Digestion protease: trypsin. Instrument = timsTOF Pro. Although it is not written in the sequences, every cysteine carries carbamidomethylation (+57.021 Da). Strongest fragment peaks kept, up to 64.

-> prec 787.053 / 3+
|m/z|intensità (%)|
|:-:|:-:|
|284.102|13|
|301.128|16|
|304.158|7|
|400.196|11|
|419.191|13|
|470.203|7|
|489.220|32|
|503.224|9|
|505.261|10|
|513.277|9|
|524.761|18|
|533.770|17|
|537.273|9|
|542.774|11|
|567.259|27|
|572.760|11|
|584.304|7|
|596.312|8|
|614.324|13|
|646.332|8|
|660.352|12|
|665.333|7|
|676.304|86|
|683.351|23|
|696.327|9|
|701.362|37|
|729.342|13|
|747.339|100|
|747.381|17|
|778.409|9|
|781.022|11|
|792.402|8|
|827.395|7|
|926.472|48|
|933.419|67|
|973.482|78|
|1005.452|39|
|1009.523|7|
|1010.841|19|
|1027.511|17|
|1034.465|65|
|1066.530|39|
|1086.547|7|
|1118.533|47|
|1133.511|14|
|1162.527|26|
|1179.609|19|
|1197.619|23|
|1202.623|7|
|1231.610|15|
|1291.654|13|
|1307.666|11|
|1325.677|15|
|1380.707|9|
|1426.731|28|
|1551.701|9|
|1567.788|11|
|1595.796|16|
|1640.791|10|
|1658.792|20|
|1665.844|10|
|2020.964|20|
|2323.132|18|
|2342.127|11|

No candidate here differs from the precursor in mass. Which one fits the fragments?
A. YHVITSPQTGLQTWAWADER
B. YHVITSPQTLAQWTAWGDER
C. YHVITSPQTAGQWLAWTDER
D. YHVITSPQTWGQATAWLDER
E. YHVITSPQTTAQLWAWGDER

YHVITSPQTGLQTWAWADER, candidate A.

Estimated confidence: 99%
Matched peaks: {"301.128": "b2", "304.158": "y2", "400.196": "b3", "419.191": "y3", "505.261": "b9-H2O(2+)", "513.277": "b4", "533.770": "b10-H2O(2+)", "542.774": "b10(2+)", "572.760": "y9-H2O(2+)", "596.312": "b5-H2O", "614.324": "b5", "676.304": "y5", "683.351": "b6-H2O", "701.362": "b6", "729.342": "y6-H2O", "747.339": "y6", "926.472": "b8", "933.419": "y7", "1009.523": "b9-H2O", "1027.511": "b9", "1034.465": "y8", "1066.530": "b10-H2O", "1162.527": "y9", "1179.609": "b11-H2O", "1197.619": "b11", "1307.666": "b12-H2O", "1325.677": "b12", "1426.731": "b13", "1595.796": "b14-NH3", "1640.791": "y14-H2O", "1658.792": "y14", "1665.844": "b15-H2O"}